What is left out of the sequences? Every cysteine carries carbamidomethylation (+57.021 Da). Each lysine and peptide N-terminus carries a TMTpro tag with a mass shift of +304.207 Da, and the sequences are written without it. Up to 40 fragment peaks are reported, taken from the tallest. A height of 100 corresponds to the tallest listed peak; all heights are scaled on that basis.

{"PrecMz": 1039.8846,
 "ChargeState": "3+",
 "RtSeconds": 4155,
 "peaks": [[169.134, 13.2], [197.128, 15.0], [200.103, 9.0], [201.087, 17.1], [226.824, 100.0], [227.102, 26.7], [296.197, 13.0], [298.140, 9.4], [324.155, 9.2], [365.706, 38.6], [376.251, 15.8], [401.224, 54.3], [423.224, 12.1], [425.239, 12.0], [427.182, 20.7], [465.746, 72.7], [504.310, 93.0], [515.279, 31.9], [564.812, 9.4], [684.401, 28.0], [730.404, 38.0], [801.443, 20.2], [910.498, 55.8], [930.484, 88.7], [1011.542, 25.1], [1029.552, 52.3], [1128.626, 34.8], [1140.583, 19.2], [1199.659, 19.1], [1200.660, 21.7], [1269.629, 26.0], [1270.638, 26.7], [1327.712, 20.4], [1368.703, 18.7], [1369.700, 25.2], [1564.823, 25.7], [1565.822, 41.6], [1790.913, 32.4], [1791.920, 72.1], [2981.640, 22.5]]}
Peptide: AQPEAEVVAQPEPVVEETPEPVAIER 99%
Calculated monoisotopic mass: 3116.6202 Da; Mass error: +3.8 ppm; Bond coverage: 16 of 25; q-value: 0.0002; Residues whose order the peaks leave open: P3-E4, P11-E12, P13-V14, P19-E20, P21-R26
Labelled peaks: 169.134 internal PV-CO; 197.128 internal PV; 200.103 internal AQ; 201.087 internal EA; 227.102 internal PE; 296.197 internal PVV; 298.140 internal PEA; 324.155 internal PEP; 376.251 b_1; 423.224 internal PEPV; 425.239 internal EPVV; 427.182 internal PEAE; 504.310 b_2; 684.401 y_6; 730.404 b_4; 801.443 b_5; 910.498 y_8; 930.484 b_6; 1011.542 y_9; 1029.552 b_7; 1128.626 b_8; 1140.583 y_10; 1199.659 b_9; 1200.660 b_9 M+1; 1269.629 y_11; 1270.638 y_11 M+1; 1327.712 b_10; 1368.703 y_12; 1369.700 y_12 M+1; 1564.823 y_14; 1565.822 y_14 M+1; 1790.913 y_16

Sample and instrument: Proteolysis was carried out with trypsin. Acquisition was done on Orbitrap Fusion Lumos.